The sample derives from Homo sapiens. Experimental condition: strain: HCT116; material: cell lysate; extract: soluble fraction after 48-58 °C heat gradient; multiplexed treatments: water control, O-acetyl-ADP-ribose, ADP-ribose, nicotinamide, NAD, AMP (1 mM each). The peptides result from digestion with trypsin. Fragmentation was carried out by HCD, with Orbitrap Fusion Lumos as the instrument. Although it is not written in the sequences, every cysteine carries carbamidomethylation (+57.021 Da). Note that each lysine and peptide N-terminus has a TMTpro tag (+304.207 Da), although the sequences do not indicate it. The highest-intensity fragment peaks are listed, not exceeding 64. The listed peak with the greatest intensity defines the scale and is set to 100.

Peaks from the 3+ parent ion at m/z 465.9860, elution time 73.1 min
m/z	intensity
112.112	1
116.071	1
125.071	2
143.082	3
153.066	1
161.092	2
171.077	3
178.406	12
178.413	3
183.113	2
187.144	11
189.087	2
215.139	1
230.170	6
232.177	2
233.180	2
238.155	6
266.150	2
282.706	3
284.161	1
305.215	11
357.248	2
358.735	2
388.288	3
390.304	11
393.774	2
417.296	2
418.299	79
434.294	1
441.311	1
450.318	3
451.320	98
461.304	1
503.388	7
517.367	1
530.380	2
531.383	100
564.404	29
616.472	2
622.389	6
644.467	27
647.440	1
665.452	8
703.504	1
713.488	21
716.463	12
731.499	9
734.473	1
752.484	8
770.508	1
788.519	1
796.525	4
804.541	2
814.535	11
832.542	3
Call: LILSTLK - more likely than not; or LIISTLK - less likely; or LLISTLK - less likely; or ILLSTLK - less likely
The I/L forms fit the peaks equally well.
Peak identities, assuming the first:
ion	m/z
internal ST-CO	161.092
internal ST-H2O	171.077
internal TL-CO	187.144
internal ST	189.087
internal TL	215.139
y2^2	282.706
whole tag	305.215
a1	390.304
b1	418.299
y1-NH3	434.294
y1	451.320
a2	503.388
b2	531.383
y2	564.404
a3	616.472
b3	644.467
y3-H2O	647.440
y3	665.452
a4	703.504
b4-H2O	713.488
b4	731.499
y4-H2O	734.473
y4	752.484
b5-H2O	814.535
b5	832.542